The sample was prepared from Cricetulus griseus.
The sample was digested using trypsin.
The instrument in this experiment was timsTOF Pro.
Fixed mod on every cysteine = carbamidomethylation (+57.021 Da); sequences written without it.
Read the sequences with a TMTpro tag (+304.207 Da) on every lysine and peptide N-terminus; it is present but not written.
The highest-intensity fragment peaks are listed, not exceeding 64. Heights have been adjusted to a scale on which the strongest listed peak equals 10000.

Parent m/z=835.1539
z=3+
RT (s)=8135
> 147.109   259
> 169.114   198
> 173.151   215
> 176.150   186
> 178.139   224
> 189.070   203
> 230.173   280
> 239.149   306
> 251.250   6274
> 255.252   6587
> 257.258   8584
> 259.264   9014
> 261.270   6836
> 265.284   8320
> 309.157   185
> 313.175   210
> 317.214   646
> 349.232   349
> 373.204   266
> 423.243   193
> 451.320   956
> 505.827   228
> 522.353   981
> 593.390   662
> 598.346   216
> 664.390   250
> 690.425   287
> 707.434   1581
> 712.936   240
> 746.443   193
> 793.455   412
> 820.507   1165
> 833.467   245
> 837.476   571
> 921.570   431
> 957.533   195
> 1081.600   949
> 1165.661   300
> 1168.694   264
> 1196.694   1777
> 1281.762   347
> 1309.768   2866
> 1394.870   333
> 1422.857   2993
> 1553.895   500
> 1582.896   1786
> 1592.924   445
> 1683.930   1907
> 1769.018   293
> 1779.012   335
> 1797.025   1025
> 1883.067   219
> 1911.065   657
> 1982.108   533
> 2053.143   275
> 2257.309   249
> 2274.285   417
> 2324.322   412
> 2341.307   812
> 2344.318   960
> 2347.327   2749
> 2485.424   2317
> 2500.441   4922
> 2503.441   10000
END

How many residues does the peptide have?
Residue count: 14.

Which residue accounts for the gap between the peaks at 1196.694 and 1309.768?
A gap of 113.074 fits leucine or isoleucine (L/I), residue mass 113.084.

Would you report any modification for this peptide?
No, there is none to report.

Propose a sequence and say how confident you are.
1) KCLGELICTLNAAK [99%]

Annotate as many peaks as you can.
[(451.320, "y1"), (505.827, "b3 2+"), (522.353, "y2"), (593.390, "y3"), (707.434, "y4"), (833.467, "b9-H2O 2+"), (921.570, "y6"), (1081.600, "y7"), (1168.694, "a5"), (1196.694, "b5"), (1309.768, "b6"), (1394.870, "a7"), (1422.857, "b7"), (1582.896, "b8"), (1683.930, "b9"), (1769.018, "a10"), (1779.012, "b10-H2O"), (1797.025, "b10"), (1883.067, "a11"), (1911.065, "b11"), (1982.108, "b12"), (2053.143, "b13"), (2503.441, "prec")]

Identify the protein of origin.
Triosephosphate isomerase (A0A8C2N272), residues 57 to 70; number of other genes with the same peptide: 4.

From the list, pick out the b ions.
b3, b5, b6, b7, b8, b9, b10, b11, b12 and b13.

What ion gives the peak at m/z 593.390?
The signal at m/z 593.390 corresponds to y3, namely the last 3 residues (AAK), charge 1+.